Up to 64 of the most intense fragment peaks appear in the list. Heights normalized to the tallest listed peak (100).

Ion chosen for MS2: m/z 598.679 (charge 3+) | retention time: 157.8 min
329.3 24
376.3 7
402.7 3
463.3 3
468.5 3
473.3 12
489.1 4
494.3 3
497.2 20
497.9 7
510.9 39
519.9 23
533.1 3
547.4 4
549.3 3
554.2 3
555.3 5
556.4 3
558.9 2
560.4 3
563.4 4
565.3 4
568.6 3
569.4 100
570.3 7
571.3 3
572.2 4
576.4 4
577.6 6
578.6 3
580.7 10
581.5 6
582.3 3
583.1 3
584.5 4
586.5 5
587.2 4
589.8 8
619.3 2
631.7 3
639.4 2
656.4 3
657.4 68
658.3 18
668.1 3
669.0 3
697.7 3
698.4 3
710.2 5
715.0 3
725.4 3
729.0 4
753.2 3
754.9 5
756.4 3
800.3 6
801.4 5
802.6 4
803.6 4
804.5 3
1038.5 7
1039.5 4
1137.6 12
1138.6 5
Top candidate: [TMT6plex]-IM[Oxidation]NTFSVVPSPK[TMT6plex] - medium
Annotation: 376.3 = y1; 473.3 = y2; 657.4 = y4; 329.3 = y4++; 756.4 = y5; 1038.5 = b7; 519.9 = b7++; 1137.6 = b8; 569.4 = b8++; 639.4 = y4-H2O; 510.9 = b7-H2O++; 576.4 = a3; 658.3 = y4 isotope; 1039.5 = b7 isotope; 1138.6 = b8 isotope

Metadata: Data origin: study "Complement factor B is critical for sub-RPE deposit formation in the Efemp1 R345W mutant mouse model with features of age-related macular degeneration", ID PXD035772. Species: Mus musculus. The peptides result from digestion with trypsin. Setup: Orbitrap Fusion Lumos, CID. MS2 resolution: low (0.5 m/z tolerance).